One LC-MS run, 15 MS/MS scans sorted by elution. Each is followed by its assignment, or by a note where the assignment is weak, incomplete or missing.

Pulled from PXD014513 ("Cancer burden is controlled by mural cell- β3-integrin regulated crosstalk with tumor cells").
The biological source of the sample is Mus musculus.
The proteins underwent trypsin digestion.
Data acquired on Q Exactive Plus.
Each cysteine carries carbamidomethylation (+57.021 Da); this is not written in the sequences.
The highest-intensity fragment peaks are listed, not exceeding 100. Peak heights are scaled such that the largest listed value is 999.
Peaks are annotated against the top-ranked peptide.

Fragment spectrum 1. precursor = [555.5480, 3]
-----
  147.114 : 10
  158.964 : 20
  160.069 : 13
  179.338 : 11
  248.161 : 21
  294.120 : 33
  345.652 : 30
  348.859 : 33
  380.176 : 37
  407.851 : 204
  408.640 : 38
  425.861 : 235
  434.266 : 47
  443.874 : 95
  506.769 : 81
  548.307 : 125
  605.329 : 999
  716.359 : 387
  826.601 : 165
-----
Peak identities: 147.11 (y1 +K), 248.16 (y2 +T), 434.27 (y4 +SV), 548.31 (y6 +GG), 605.33 (y7 +G), 716.36 (y8-NH3)
Candidate peptides:
1) AS(ph)SHSS(ph)QSQGGGSVTK (10%)
2) ASS(ph)HSS(ph)QSQGGGSVTK (10%)
3) ASSHS(ph)S(ph)QSQGGGSVTK (10%)
4) AS(ph)SHS(ph)SQSQGGGSVTK (10%)
Same sequence; the site is what is uncertain.

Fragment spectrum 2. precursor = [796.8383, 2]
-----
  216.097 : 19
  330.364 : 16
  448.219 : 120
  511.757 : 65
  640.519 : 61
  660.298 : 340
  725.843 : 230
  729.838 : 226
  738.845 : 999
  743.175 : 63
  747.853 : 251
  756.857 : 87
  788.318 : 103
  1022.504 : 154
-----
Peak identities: 448.22 (y4), 660.30 (y6 +PD), 1022.50 (y9 +PHK), 511.76 (y9^2+), 216.10 (b2 +NT), 747.85 (parent-H3PO4^2+), 788.32 (parent-NH3^2+)
Candidate peptides:
1) NTSTS(ph)PHKPDEGSR (65%)
2) NTS(ph)TSPHKPDEGSR (15%)
3) NTST(ph)SPHKPDEGSR (5%)
Same sequence; the site is what is uncertain.

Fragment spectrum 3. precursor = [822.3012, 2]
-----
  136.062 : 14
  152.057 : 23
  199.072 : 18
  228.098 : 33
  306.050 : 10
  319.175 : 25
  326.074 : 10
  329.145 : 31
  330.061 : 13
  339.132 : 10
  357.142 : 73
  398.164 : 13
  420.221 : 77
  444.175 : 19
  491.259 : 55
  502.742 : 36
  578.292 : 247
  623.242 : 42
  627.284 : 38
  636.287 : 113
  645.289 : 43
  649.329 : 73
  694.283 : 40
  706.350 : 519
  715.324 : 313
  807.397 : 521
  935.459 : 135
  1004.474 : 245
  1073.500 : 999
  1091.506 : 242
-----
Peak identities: 319.18 (y3 +SGR), 420.22 (y4 +T), 491.26 (y5 +A), 578.29 (y6 +S), 649.33 (y7 +A), 706.35 (y8 +G), 807.40 (y9 +T), 935.46 (y10 +Q), 326.07 (b3 +TGS(ph)), 1004.47 (y11-H3PO4), 502.74 (y11-H3PO4^2+), 1091.51 (y12-H3PO4), 694.28 (y14-H3PO4^2+), 228.10 (b3-H3PO4), 357.14 (b4-H3PO4), 444.18 (b5-H3PO4)
Candidate peptides:
1) TGS(ph)ESS(ph)QTGASATSGR (90%)
2) T(ph)GSESS(ph)QTGASATSGR (10%)
Same sequence; the site is what is uncertain.
PTMs: phosphorylation on S3 and phosphorylation on S6
Precursor mass error: +0.3 ppm
Cleavages seen: 9 of 15
Residues the ladder does not order: T1-S3, E4-S6, S14-R16

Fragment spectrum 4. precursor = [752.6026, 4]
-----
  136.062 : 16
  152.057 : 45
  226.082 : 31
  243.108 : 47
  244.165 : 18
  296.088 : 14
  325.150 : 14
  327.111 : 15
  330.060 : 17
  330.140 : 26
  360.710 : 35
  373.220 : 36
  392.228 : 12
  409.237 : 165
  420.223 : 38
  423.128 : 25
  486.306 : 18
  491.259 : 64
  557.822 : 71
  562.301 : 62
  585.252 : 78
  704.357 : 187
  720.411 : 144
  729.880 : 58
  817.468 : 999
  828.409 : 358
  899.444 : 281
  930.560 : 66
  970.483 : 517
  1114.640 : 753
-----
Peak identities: 373.22 (y3 +PTR), 486.31 (y4 +L), 720.41 (y6 +PH), 360.71 (y6^2+), 817.47 (y7 +P), 409.24 (y7^2+), 930.56 (y8 +L), 1114.64 (y10 +PS), 557.82 (y10^2+), 729.88 (y13^2+ +PSC), 243.11 (b2 +NQ), 330.14 (b3 +S), 226.08 (b2-NH3)
Candidate peptides:
1) NQSPAEAEKPAASTS(ph)PSCPSLPPHLPTR (65%)
2) NQSPAEAEKPAAS(ph)TSPSCPSLPPHLPTR (15%)
3) NQSPAEAEKPAAST(ph)SPSCPSLPPHLPTR (5%)
Same sequence; the site is what is uncertain.

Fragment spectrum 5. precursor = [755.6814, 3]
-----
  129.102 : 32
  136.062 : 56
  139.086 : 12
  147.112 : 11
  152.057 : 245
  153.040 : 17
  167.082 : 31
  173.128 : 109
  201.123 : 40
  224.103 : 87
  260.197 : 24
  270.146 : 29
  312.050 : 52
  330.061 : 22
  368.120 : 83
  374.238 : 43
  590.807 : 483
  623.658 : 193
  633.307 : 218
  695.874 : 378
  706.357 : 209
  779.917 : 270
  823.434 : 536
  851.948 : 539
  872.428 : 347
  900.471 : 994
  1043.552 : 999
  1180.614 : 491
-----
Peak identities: 147.11 (y1 +K), 260.20 (y2 +L), 374.24 (y3 +N), 1043.55 (y10), 1180.61 (y11 +H), 590.81 (y11^2+), 695.87 (y13^2+ +PI), 872.43 (y16^2+ +SVS(ph)), 633.31 (y18^3+ +PG), 201.12 (b2 +TV), 368.12 (b3 +S(ph)), 129.10 (y1-H2O), 779.92 (y15-H3PO4^2+), 823.43 (y16-H3PO4^2+), 851.95 (y17-H3PO4^2+), 900.47 (y18-H3PO4^2+), 270.15 (b3-H3PO4), 173.13 (a2)
Candidate peptides:
1) TVS(ph)PGSVS(ph)PIHGQGQAVENLK (90%)
PTMs: phosphorylation on S3 and phosphorylation on S8
Precursor mass error: -0.7 ppm
Cleavages seen: 9 of 20
Residues the ladder does not order: T1-V2, P4-G5, S6-S8, P9-I10, G12-E18

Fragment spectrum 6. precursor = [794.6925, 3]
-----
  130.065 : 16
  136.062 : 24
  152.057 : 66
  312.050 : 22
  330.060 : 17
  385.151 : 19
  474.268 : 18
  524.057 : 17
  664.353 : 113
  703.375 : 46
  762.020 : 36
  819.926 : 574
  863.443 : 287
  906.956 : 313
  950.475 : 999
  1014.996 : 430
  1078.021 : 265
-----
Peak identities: 474.27 (y4), 703.38 (y7 +AAS), 664.35 (y12^2+), 819.93 (y15^2+ +PVD), 863.44 (y16^2+ +S), 906.96 (y17^2+ +S), 950.48 (y18^2+ +S), 1015.00 (y19^2+ +E), 385.15 (b3-H3PO4)
Candidate peptides:
1) S(ph)WESSSPVDRPELEAASPTTR (90%)
PTMs: phosphorylation on S1
Precursor mass error: +0.8 ppm
Cleavages seen: 8 of 20
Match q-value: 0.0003
Residues the ladder does not order: S1-W2, P7-D9, R10-E14, A15-S17, P18-R21

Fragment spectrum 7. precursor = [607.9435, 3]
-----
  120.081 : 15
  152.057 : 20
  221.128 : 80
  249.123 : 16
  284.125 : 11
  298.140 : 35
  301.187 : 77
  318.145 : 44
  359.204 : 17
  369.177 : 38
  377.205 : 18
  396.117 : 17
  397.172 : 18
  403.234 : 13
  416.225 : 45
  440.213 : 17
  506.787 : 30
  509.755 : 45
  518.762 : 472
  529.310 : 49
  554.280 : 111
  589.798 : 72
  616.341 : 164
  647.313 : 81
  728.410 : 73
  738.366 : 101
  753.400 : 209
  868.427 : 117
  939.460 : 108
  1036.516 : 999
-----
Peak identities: 359.20 (y3 +PSR), 416.23 (y4 +G), 529.31 (y5 +L), 616.34 (y6 +S), 753.40 (y7 +H), 377.21 (y7^2+), 868.43 (y8 +D), 939.46 (y9 +A), 1036.52 (y10 +P), 518.76 (y10^2+), 554.28 (y11^2+ +A), 589.80 (y12^2+ +A), 647.31 (y13^2+ +D), 249.12 (b2 +TF), 509.76 (y10-H2O^2+), 738.37 (y15-H3PO4^2+), 318.15 (b3-H3PO4), 221.13 (a2), 284.13 (internal PAD), 396.12 (internal S(ph)LD), 120.08 (immonium F)
Candidate peptides:
1) TFS(ph)LDAAPADHSLGPSR (99%)
PTMs: phosphorylation on S3
Precursor mass error: -0.4 ppm
Cleavages seen: 12 of 16
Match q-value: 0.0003
Residues the ladder does not order: T1-F2, S3-L4, P15-R17

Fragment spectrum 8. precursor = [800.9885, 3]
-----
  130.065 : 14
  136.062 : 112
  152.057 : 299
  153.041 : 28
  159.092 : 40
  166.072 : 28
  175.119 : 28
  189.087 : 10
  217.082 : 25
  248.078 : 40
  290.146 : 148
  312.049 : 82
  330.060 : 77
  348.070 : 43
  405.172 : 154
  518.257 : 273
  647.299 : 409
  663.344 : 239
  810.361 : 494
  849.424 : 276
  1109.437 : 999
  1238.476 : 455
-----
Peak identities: 175.12 (y1 +R), 290.15 (y2 +D), 405.17 (y3 +D), 518.26 (y4 +I), 647.30 (y5 +E), 810.36 (y6 +Y), 663.34 (b6), 849.42 (b7 +W), 1109.44 (y9-H3PO4), 1238.48 (y10-H3PO4), 189.09 (internal SE-CO), 217.08 (internal SE), 159.09 (immonium W)
Candidate peptides:
1) KNTFTAWSEEDS(ph)DYEIDDR (95%)
PTMs: phosphorylation on S12
Precursor mass error: +0.2 ppm
Cleavages seen: 8 of 18
Residues the ladder does not order: K1-A6, S8-D13

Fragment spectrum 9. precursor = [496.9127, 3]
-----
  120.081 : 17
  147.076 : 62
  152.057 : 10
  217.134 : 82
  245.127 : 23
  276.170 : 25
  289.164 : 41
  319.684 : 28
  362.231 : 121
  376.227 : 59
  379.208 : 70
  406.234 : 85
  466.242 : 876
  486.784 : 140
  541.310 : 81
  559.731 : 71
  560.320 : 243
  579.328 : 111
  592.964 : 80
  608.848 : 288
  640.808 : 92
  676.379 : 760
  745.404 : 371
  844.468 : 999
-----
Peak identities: 379.21 (y3 +FGR), 466.24 (y4 +S), 579.33 (y5 +L), 676.38 (y6 +P), 745.40 (y7-H3PO4), 844.47 (y8-H3PO4), 486.78 (y9-H3PO4^2+), 560.32 (y10-H3PO4^2+), 608.85 (y11-H3PO4^2+), 147.08 (a2), 217.13 (internal PF-CO), 245.13 (internal PF), 276.17 (internal FK), 120.08 (immonium F)
Candidate peptides:
1) SSPFKVS(ph)PLSFGR (95%)
PTMs: phosphorylation on S7
Precursor mass error: -0.7 ppm
Cleavages seen: 4 of 12
Residues the ladder does not order: S1-S7, F11-R13

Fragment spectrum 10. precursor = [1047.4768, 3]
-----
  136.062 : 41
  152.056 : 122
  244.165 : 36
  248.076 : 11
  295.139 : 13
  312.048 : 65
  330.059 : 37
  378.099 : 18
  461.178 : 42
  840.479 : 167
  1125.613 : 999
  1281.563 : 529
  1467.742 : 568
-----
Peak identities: 244.17 (y2 +PK), 1281.56 (y13), 840.48 (b8), 1467.74 (b14)
Candidate peptides:
1) KPSLVSDLPWEGASPQS(ph)PSFSGSEDSGSPK (45%)
2) KPSLVSDLPWEGAS(ph)PQSPSFSGSEDSGSPK (10%)
Same sequence; the site is what is uncertain.

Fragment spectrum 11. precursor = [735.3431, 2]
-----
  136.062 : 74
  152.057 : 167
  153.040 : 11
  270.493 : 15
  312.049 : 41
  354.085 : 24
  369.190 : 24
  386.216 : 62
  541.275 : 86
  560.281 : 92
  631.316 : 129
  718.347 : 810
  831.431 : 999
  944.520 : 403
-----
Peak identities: 386.22 (y4), 560.28 (y6 +SS), 631.32 (y7 +A), 718.35 (y8 +S), 831.43 (y9 +L), 944.52 (y10 +L), 354.09 (b2 +S(ph)W), 369.19 (y4-NH3), 541.28 (b5-H3PO4)
Candidate peptides:
1) S(ph)WTALLSASSPGGR (95%)
PTMs: phosphorylation on S1
Precursor mass error: +0.3 ppm
Cleavages seen: 7 of 13
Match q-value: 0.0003
Residues the ladder does not order: S1-W2, T3-A4, P11-R14

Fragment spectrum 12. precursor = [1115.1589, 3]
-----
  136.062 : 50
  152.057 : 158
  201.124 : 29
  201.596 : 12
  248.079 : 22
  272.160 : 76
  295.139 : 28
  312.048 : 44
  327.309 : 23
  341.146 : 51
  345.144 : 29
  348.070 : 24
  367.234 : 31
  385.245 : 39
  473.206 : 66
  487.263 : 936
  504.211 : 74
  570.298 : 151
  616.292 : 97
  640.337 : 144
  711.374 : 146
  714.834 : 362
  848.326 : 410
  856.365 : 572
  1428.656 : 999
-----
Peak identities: 487.26 (y5), 856.37 (y8 +STT(ph)), 1428.66 (y14), 714.83 (y14^2+), 201.12 (b2 +TV), 272.16 (b3 +A), 385.25 (b4 +I), 570.30 (y6-H3PO4), 367.23 (b4-H2O), 640.34 (b7-H3PO4), 711.37 (b8-H3PO4), 341.15 (internal PQD), 504.21 (internal PQDY)
Candidate peptides:
1) TVAIS(ph)DAAQLPQDYCTTPGGTLFSTT(ph)PGGTR (85%)
PTMs: phosphorylation on S5 and phosphorylation on T26
Precursor mass error: +1.0 ppm
Cleavages seen: 6 of 30
Residues the ladder does not order: T1-V2, S5-T17, P18-F23, S24-T26, P27-R31

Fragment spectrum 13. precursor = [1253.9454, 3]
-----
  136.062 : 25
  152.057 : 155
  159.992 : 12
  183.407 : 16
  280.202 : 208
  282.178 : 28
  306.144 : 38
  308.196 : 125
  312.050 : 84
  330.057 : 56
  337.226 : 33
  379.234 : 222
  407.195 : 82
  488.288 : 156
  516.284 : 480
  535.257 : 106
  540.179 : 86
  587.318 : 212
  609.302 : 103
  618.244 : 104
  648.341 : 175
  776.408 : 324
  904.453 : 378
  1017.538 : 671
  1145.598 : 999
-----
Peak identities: 407.20 (y3 +MEK), 535.26 (y4 +Q), 648.34 (y5 +L), 776.41 (y6 +Q), 904.45 (y7 +Q), 1017.54 (y8 +L), 1145.60 (y9 +Q), 306.14 (b3 +(pyro)-QPP), 516.28 (b5 +PL), 587.32 (b6 +A), 488.29 (a5), 308.20 (internal PPL), 379.23 (internal PPLA)
Candidate peptides:
1) (pyro)-QPPPLAPQS(ph)PQGGVLGGGSSNQQQQIQLQQLQMEK (70%)
2) (pyro)-QPPPLAPQSPQGGVLGGGSS(ph)NQQQQIQLQQLQMEK (10%)
3) (pyro)-QPPPLAPQSPQGGVLGGGS(ph)SNQQQQIQLQQLQMEK (10%)
Same sequence; the site is what is uncertain.

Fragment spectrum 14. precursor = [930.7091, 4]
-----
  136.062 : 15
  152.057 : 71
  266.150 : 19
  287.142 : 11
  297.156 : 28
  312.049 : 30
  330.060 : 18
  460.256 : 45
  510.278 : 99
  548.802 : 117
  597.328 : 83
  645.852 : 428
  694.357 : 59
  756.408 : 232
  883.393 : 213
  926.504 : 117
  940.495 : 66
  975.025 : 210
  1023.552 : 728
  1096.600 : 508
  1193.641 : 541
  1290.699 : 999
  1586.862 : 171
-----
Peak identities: 1096.60 (y9), 548.80 (y9^2+), 1193.64 (y10 +P), 597.33 (y10^2+), 1290.70 (y11 +P), 645.85 (y11^2+), 1586.86 (y14 +PAQ), 926.50 (y17^2+ +PPA), 975.03 (y18^2+ +P), 1023.55 (y19^2+ +P), 287.14 (b2 +(ac)-ML), 883.39 (b9-H3PO4), 266.15 (internal PPA), 297.16 (internal PAQ), 460.26 (internal PPPPA)
Candidate peptides:
1) (ac)-MLSGS(ph)PGQTPPAPFPSPPPPAPAQPPPPFPQFHVK (50%)
2) (ac)-MLSGSPGQT(ph)PPAPFPSPPPPAPAQPPPPFPQFHVK (20%)
3) (ac)-MLSGSPGQTPPAPFPS(ph)PPPPAPAQPPPPFPQFHVK (10%)
4) (ac)-MLS(ph)GSPGQTPPAPFPSPPPPAPAQPPPPFPQFHVK (10%)
Same sequence; the site is what is uncertain.

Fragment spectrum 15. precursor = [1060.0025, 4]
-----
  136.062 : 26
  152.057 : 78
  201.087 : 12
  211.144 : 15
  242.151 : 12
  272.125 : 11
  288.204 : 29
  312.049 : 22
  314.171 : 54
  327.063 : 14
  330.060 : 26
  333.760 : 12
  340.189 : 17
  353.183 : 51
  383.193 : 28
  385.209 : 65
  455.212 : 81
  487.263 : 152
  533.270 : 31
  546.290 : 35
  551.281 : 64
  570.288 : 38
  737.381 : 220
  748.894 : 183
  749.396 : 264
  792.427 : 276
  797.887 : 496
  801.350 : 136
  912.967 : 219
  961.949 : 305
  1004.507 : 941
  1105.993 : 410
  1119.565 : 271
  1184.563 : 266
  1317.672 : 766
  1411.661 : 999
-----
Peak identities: 288.20 (y2 +LR), 546.29 (y4 +EE), 792.43 (y6 +FV), 1004.51 (y8 +PD), 797.89 (y13^2+), 314.17 (b3 +LAE), 385.21 (b4 +A), 737.38 (b8), 1119.57 (b12), 1317.67 (b14 +PT), 748.89 (y13-H3PO4^2+), 961.95 (y17-H3PO4^2+), 1184.56 (y21-H3PO4^2+), 551.28 (b6-H2O), 201.09 (internal AE), 211.14 (internal PL), 242.15 (internal LQ), 272.13 (internal AEA), 340.19 (internal PLE), 353.18 (internal APSP), 383.19 (internal PTPS), 455.21 (internal PLED), 749.40 (y13-H3PO4^2+ 13C)
Candidate peptides:
1) LAEAPSPAPTPSPTPLEDFGLQTSAS(ph)PGRLS(ph)PDFVEELR (40%)
2) LAEAPSPAPTPSPTPLEDFGLQTS(ph)ASPGRLS(ph)PDFVEELR (35%)
3) LAEAPSPAPTPSPTPLEDFGLQT(ph)SASPGRLS(ph)PDFVEELR (10%)
Same sequence; the site is what is uncertain.